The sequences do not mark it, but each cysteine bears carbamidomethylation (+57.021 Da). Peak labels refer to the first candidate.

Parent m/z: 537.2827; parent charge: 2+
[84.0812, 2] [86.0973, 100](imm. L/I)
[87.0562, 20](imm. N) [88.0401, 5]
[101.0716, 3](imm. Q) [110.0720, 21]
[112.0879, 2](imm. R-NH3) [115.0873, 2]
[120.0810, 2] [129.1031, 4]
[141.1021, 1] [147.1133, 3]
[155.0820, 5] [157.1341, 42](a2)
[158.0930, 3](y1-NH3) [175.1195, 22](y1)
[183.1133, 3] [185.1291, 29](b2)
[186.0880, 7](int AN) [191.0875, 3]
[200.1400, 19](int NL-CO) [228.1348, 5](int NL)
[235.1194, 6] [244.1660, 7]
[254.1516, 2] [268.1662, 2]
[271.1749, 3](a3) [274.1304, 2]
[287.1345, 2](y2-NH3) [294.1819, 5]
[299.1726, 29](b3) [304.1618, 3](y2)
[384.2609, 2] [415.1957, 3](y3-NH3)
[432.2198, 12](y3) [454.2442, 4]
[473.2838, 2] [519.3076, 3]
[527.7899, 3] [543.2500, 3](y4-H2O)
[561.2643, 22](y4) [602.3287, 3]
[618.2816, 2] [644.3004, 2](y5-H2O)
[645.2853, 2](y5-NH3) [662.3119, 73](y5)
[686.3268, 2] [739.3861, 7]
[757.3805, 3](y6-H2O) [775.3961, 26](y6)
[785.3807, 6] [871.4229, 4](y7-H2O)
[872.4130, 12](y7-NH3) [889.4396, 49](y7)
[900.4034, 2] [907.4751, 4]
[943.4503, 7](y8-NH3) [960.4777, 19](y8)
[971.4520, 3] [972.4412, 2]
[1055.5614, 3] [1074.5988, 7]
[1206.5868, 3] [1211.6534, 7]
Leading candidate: LANLTEQER - near certain, 99%
Modified residues: none | Formula: C44H76N14O17 | Monoisotopic mass: 1072.5513 Da | Explained intensity: 79% | Backbone bonds with an ion: 8 of 8 | Protein match: Transcriptional regulatory protein DevR (DosR) (devR3, A0ABY3Z3P4) | Protein positions: 160-168 | Protein's organism: Streptomyces rimosus | Measured neutral mass: 1072.551 Da | Order not shown by the fragments: none

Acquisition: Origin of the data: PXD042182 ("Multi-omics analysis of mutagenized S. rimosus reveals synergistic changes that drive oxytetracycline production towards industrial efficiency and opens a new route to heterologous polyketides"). This sample is of Streptomyces rimosus subsp. rimosus origin. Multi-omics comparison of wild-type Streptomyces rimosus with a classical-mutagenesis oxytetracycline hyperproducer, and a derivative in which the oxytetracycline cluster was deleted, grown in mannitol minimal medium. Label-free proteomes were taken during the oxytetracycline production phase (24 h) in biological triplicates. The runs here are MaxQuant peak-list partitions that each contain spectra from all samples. The sample: material: cells. Cleavage enzyme: trypsin. What were the spectra measured on? Q Exactive HF. Processing: isotope clusters collapsed and converted to charge 1; other peaks left as measured.